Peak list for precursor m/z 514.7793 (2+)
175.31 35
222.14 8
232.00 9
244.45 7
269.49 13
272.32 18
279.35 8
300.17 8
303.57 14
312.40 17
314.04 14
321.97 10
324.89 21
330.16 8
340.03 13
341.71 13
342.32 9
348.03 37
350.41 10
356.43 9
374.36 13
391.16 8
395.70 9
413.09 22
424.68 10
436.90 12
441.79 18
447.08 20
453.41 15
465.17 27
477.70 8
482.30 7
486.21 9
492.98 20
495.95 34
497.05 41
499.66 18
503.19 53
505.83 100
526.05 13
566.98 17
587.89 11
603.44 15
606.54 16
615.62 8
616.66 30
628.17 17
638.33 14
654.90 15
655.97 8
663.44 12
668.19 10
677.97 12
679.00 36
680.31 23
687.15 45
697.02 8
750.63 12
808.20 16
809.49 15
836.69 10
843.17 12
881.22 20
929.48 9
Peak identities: 175.31 [y1 +R] | 374.36 [y3 +AQ] | 503.19 [y4 +E] | 687.15 [y6 +AL] | 342.32 [b4] | 413.09 [b5 +A] | 526.05 [b6 +L] | 486.21 [y4-NH3] | 638.33 [b7-NH3] | 314.04 [a4] | 505.83 [precursor-H2O(2+)]
Proposed peptide: ANGVALEAQR
Posterior probability: 99%
Lower-ranked matches: none found
PTMs: none; Monoisotopic mass: 1027.5411 Da; Precursor error: +2.9 ppm; Bond coverage: 5 of 9; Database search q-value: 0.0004; Species: Trichococcus patagoniensis; Order not fixed by the main ion series: A1-V4, A8-Q9

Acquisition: This one is from Trichococcus patagoniensis. Recorded for this sample: strain: DSM 18806T; material: cells; treatment: growth at 30 °C; extract: French press lysate, in-gel tryptic digest; fraction: gel slice b. The protein sample was treated with trypsin for digestion. Data were collected with CID fragmentation on LTQ Orbitrap. Fragments were measured at unit resolution, so match them within 0.5 m/z.